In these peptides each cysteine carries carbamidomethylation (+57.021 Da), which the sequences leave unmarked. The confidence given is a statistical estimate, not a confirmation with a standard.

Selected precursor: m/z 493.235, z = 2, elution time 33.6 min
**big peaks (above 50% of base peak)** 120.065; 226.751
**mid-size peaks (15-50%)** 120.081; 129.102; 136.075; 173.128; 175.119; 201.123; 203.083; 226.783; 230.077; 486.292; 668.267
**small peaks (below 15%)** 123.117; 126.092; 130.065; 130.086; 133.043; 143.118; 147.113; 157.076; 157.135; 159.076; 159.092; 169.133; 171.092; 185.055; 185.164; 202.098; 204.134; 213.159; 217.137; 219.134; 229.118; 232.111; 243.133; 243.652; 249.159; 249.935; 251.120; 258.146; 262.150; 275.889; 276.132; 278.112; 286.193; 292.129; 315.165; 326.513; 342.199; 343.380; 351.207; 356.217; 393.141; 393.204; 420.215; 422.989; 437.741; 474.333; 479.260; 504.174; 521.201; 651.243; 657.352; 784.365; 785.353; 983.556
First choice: DNYQFVVT
Confidence: near certain, 99%
Runners-up: n/a
PTMs: none
Chemical formula: C45H64N10O15
Monoisotopic mass: 984.4553 Da
Share of listed intensity explained: 33%
Precursor neutral mass: 984.455 Da
Cleavage: one end was not made by the enzyme
Peak identities: 120.07 [y1]; 120.08 [immonium F]; 136.08 [immonium Y]; 201.12 [y2-18]; 219.13 [y2]; 230.08 [b2]; 393.14 [b3]; 504.17 [b4-17]; 521.20 [b4]; 651.24 [b5-17]; 668.27 [b5]

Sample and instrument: Venoms from five sympatric pit viper species (Bothrocophias hyoprora, Bothrops taeniatus, Bothrops bilineatus smaragdinus, Bothrops brazili, Bothrops atrox) collected in the wild in the Amazon rainforest were compared. The aim was to see whether venom composition relates to arboreal versus terrestrial habitat or to species dispersal. Venom gland transcriptomes served as the database for shotgun proteomics of venoms pooled per species, each injected three times. Sample conditions: material: venom (pooled per species); extract: in-solution tryptic digest (FASP); setting: wild-caught, Amazon rainforest. Peptides were generated by digestion with trypsin. The spectra were recorded on Orbitrap Exploris 480.